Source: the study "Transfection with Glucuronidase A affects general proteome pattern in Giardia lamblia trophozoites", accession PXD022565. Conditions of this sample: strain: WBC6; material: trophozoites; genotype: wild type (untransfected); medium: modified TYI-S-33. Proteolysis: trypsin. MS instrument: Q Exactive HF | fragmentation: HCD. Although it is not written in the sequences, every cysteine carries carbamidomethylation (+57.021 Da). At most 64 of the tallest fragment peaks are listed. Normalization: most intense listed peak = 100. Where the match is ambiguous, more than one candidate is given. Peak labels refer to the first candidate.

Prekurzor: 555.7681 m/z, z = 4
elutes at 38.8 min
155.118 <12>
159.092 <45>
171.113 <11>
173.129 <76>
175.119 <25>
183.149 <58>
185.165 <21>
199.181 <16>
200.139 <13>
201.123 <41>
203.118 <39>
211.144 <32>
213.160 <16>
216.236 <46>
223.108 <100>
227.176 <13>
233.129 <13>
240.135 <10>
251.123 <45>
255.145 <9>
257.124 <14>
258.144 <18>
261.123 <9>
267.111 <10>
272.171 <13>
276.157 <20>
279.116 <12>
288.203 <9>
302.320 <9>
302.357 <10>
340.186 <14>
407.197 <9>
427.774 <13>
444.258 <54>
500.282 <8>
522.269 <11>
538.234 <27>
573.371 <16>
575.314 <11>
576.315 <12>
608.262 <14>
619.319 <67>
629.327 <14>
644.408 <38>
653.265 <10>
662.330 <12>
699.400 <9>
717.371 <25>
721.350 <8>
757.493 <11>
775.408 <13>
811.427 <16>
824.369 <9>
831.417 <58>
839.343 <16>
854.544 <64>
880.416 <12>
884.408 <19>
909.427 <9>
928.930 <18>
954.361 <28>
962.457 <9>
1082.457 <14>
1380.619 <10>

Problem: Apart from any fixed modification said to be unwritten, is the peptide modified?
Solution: Nope.

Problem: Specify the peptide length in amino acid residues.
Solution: Residues: 18.

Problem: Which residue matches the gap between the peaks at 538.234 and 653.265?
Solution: The spacing comes out at 115.031. That corresponds to aspartate (D), residue mass 115.027.

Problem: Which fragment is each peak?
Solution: y2 +EK 276.157 | y3 +M 407.197 | y4 +M 538.234 | y5 +D 653.265 | y6 +W 839.343 | y7 +D 954.361 | y8 +K 1082.457 | y11 +GQI 1380.619 | y14^2 +IEH 880.416 | y15^2 +P 928.930 | b2 +LS 201.123 | y2-H2O 258.144 | b13-H2O^2 775.408 | a2 173.129 | PIE internal 340.186 | immonium W 159.092

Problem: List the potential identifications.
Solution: LSYPIEHGQIKDWDMMEK - near certain, 99%

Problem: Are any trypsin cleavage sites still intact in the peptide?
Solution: Yes, 1: after K11.

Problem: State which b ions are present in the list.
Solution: b2.